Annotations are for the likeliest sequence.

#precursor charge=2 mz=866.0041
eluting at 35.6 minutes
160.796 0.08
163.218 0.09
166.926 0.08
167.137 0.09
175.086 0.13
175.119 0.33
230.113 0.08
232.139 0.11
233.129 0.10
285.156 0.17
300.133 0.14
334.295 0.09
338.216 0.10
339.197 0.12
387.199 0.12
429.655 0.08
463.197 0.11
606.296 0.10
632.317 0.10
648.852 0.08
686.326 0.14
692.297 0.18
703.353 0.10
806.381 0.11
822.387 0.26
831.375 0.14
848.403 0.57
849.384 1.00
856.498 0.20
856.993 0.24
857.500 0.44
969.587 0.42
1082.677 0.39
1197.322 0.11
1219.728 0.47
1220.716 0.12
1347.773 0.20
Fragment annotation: {"y1": 175.119, "y2": 232.139, "y8": 856.498, "y9": 969.587, "y10": 1082.677, "y11": 1219.728, "y12": 1347.773, "b3": 285.156, "b6-NH3": 632.317, "prec-H2O++": 856.993, "prec-NH3++": 857.500}
ID: QGVVQHLLVNNLAIGR
Assignment confidence: confident, 99%
Modified residues: none | Chemical formula: C76H131N25O21 | Monoisotopic mass: 1729.9951 Da | Precursor mass error: -0.9 ppm | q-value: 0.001

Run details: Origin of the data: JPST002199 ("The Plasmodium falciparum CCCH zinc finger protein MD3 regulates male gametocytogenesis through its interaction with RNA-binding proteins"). The study asks how the CCCH zinc finger protein MD3 controls male gametocyte development in Plasmodium falciparum. Proximity labelling (BioID) of MD3 in gametocytes, followed by mass spectrometry of the biotinylated proteins, was used to map its interaction network. Recorded for this sample: organism: Plasmodium falciparum. The proteins were cleaved with trypsin. Fragmentation by HCD.